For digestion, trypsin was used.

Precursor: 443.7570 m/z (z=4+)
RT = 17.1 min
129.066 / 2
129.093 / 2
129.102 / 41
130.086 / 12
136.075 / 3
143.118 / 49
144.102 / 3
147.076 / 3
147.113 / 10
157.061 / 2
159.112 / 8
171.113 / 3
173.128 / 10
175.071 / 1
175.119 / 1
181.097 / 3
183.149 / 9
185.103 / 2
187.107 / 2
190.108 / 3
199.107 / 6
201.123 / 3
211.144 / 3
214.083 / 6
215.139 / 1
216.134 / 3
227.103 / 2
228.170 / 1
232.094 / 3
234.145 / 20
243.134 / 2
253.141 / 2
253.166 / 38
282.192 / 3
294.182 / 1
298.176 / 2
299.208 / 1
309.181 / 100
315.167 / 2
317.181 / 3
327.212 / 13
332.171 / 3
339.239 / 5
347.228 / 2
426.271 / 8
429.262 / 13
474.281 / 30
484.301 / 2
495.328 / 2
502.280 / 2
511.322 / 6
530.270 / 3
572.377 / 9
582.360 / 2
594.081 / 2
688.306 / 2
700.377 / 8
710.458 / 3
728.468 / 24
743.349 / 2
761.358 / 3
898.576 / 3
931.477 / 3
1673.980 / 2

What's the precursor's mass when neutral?
Neutral mass: 1770.999 Da; formula: (m/z − 1.00728) × 4.

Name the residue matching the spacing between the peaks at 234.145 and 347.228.
The difference is 113.083, which corresponds to leucine or isoleucine (L/I), residue mass 113.084.

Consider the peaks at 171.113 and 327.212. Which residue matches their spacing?
A gap of 156.099 fits arginine (R), residue mass 156.101.

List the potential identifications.
(+57.02)-IRFPESSGIGVKPISK
Match confidence: 0.90

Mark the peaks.
129.10 = y1-H2O, 130.09 = y1-NH3, 143.12 = a1, 147.11 = y1, 171.11 = b1, 214.08 = internal-SSG-H2O, 216.13 = y2-H2O, 232.09 = internal-SSG, 234.15 = y2, 298.18 = internal-PIS, 315.17 = internal-SGIG, 327.21 = b2, 339.24 = internal-KPI, 347.23 = y3, 426.27 = y4-H2O, 474.28 = b3, 484.30 = y10-H2O 2+, 530.27 = internal-RFPE, 572.38 = y5, 700.38 = b5, 710.46 = y7-H2O, 728.47 = y7, 898.58 = y9